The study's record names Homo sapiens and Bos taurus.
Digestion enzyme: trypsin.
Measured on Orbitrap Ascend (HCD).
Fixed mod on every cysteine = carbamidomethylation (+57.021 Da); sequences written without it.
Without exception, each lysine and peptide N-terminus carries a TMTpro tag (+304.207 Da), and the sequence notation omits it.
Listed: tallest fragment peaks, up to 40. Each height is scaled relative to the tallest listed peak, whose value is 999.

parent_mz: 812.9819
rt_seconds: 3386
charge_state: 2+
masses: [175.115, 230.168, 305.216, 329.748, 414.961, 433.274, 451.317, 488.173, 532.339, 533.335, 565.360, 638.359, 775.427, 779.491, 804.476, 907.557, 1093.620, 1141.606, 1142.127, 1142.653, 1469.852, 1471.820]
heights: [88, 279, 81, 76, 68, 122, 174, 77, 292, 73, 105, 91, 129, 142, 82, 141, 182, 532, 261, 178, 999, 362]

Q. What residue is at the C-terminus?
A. Residue: lysine (K).

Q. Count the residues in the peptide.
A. Peptide length = 10 residues.

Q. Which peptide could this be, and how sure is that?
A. GAVWGATLNK (prob. 99%)

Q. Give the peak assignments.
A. 433.27: b(2), 451.32: y(1), 532.34: b(3), 565.36: y(2), 775.43: b(5), 779.49: y(4), 804.48: precursor-NH3²⁺, 907.56: y(6), 1093.62: y(7)

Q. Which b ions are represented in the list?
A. b2, b3 and b5.

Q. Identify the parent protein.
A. Serine-threonine kinase receptor-associated protein (STRAP, Q9Y3F4, Homo sapiens), residues 60 to 69 (not unique: other genes encoding it, 1).

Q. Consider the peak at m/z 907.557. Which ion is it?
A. What appears at m/z 907.557 is y(6), namely the last 6 residues (GATLNK), charge 1+.

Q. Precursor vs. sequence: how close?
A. Theory gives m/z 812.9870; the error is then -6.2 ppm.